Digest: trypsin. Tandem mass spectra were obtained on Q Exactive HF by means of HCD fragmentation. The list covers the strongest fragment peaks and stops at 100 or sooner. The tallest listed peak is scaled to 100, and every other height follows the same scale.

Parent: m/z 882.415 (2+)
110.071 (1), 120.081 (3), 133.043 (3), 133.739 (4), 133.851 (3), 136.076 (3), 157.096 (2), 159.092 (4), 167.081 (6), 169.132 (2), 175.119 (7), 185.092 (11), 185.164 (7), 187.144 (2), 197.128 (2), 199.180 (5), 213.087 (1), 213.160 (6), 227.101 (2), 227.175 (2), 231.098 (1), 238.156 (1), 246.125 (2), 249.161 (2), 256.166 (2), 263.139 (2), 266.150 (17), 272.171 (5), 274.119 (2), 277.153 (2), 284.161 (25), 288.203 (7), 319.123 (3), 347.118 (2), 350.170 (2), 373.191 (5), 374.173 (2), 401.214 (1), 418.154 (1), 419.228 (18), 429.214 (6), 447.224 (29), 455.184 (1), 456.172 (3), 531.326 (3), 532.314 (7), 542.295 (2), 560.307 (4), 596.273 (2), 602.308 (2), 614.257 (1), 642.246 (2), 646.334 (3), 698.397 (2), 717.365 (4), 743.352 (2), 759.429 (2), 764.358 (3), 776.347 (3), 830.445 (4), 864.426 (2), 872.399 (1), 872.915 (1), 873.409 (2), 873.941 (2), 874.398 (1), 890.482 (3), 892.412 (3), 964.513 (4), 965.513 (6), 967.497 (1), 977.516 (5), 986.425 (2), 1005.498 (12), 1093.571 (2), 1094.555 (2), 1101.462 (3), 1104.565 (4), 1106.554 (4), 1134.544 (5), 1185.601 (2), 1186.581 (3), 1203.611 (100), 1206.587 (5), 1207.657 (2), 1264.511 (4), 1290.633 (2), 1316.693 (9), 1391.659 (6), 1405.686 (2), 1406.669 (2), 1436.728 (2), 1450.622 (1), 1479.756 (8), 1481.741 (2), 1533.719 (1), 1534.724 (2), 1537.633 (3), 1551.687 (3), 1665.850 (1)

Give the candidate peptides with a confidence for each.
VIC[Carbamidomethyl]WAEDMLDKDLR
Confidence: high

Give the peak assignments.
y_1 175.119
y_2 288.203
y_4 531.326
y_6 759.429
y_7 890.482
y_8 1005.498
y_9 1134.544
y_11 1391.659
y_12 1551.687
y_12^2 776.347
b_2 213.160
b_3 373.191
a_2 185.164
p-H2O^2 873.409
imm C(cam) 133.043
imm W 159.092